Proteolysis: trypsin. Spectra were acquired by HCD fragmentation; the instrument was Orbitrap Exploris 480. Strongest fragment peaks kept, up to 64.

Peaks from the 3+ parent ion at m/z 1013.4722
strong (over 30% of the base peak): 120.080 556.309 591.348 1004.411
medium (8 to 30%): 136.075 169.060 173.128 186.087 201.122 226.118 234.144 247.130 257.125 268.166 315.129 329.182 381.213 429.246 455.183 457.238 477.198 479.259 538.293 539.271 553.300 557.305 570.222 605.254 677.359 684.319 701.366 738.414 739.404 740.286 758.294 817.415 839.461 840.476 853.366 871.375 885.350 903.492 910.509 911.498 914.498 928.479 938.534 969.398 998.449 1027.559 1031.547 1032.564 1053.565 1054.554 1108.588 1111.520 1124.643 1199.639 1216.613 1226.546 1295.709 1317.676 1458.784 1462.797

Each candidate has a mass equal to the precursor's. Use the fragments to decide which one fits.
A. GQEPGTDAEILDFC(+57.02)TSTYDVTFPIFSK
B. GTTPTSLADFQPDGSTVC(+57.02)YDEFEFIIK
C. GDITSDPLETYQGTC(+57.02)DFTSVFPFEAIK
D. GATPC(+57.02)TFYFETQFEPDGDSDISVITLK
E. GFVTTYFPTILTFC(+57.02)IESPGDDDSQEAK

A, peptide GQEPGTDAEILDFC(+57.02)TSTYDVTFPIFSK. b and y ions matched: 15 for A, 0 for B, 0 for C, 0 for D and 0 for E.

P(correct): 99%
Ions assigned: imm. F at 120.080, imm. Y at 136.075, b2-NH3 at 169.060, b2 at 186.087, y2 at 234.144, b3 at 315.129, y3 at 381.213, y5 at 591.348, y6 at 738.414, y7 at 839.461, b9 at 885.350, y8 at 938.534, b10 at 998.449, y9 at 1053.565, b11 at 1111.520, y10 at 1216.613, b12 at 1226.546, y11 at 1317.676
Probably mixed in: TVQQVPVGTPTPPGVQPAPVAPLPSYEQLVPQGGDDTSLD, 4+, precursor 1013.77. Ions: b2 at 201.122, y2 at 247.130, b3 at 329.182, b4 at 457.238, b5 at 556.309, y10 at 1004.411, b11 at 1108.588, b15 at 1458.784